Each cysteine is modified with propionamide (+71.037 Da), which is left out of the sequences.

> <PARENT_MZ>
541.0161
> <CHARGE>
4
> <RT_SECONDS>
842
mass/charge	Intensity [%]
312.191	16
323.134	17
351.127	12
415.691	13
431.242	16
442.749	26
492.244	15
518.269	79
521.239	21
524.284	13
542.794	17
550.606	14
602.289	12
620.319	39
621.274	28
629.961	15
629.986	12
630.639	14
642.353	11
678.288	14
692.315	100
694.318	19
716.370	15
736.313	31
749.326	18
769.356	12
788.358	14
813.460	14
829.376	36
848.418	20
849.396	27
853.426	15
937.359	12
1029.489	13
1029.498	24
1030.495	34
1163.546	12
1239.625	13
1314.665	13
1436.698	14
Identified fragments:
- y5, 431.24
- y6 +S, 518.27
- y7 +C, 692.32
- y8 +H, 829.38
- y10 +TV, 1029.49
- y12 +PI, 1239.63
- y12²⁺, 620.32
- b12-H2O, 1314.67
- internal PIT, 312.19
Best hit: QQQQTGNHPITVHCSAGAGR - 90%
PTMs: only the fixed ones | Elemental formula: C87H141N33O30S | Monoisotopic mass: 2160.0243 Da | Precursor mass error: +5.1 ppm | Share of listed intensity explained: 38% | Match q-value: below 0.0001 | Protein match: Receptor-type tyrosine-protein phosphatase epsilon (PTPRE, P23469) | Residues: 617-636 | Species: Homo sapiens | Observed mass: 2160.035 Da

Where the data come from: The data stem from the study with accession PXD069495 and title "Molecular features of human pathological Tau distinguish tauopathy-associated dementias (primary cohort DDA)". Source species: Homo sapiens. The sample: material: cerebral cortex; clinical group: Alzheimer disease; extract: sarkosyl-insoluble fraction. Protease for the digest: trypsin. Instrument of acquisition: timsTOF Pro.